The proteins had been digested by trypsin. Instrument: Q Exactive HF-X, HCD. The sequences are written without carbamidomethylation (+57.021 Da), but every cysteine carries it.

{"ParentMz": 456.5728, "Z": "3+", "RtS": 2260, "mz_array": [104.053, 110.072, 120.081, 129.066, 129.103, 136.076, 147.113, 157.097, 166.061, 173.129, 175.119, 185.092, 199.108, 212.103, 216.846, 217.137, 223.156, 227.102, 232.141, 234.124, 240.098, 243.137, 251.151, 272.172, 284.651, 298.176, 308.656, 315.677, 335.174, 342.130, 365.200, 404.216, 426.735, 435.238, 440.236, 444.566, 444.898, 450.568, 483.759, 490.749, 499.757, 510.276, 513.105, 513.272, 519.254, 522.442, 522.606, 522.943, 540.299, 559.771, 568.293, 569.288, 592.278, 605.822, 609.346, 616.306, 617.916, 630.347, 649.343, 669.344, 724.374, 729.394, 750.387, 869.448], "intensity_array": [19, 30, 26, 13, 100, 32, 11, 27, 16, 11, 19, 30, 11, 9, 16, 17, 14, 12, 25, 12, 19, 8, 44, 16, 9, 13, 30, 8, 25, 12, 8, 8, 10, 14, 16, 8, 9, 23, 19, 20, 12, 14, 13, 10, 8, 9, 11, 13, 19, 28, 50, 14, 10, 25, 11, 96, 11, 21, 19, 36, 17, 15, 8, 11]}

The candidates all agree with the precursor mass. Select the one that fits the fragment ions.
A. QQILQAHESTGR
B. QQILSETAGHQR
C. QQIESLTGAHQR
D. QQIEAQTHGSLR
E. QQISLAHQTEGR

C - QQIESLTGAHQR. Count the b and y ions that match: 3 for A, 7 for B, 9 for C, 4 for D and 3 for E.

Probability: 0.99
Fragment ions: 568.29 (y5) | 669.34 (y6) | 110.07 (Imm-H) | 335.17 (y6(2+)) | 450.57 (p-18(3+)) | 490.75 (y9-18(2+)) | 175.12 (y1) | 240.10 (b2-17) | 440.24 (y3) | 435.24 (y8(2+)) | 499.76 (y9(2+)) | 869.45 (y8) | 284.65 (y5(2+))